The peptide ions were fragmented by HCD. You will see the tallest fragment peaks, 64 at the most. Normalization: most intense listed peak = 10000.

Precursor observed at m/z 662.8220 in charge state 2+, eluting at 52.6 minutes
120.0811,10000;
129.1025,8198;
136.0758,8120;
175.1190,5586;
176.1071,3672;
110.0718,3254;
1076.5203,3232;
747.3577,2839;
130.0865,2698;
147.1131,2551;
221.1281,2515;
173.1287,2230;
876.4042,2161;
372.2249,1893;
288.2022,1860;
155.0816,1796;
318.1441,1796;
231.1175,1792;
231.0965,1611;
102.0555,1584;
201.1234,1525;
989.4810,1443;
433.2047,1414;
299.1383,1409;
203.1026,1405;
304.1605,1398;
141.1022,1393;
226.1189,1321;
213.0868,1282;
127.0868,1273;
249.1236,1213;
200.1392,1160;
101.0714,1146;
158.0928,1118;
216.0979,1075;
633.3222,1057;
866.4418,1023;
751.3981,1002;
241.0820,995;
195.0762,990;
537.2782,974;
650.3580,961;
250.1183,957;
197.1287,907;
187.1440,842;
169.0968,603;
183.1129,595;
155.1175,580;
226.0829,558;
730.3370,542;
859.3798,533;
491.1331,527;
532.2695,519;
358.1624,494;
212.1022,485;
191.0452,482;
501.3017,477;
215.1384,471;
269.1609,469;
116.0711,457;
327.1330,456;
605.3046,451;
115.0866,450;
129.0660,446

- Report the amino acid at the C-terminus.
  Arginine, R.

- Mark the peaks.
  [(175.1190, "y1"), (304.1605, "y2"), (433.2047, "y3"), (532.2695, "y4"), (633.3222, "y5"), (747.3577, "y6"), (876.4042, "y7"), (989.4810, "y8"), (1076.5203, "y9"), (249.1236, "b2"), (158.0928, "y1-17"), (730.3370, "y6-17"), (859.3798, "y7-17"), (318.1441, "b3-18"), (221.1281, "a2"), (358.1624, "internal VEE"), (102.0555, "imm. E"), (120.0811, "imm. F")]

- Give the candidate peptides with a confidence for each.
  FTSLENTVEER 99%

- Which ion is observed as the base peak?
  The annotation at m/z 120.0811 is imm. F, which stands for the immonium ion of phenylalanine.

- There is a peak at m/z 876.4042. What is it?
  It is y7 at m/z 876.4042: the last 7 residues (ENTVEER), charge 1+.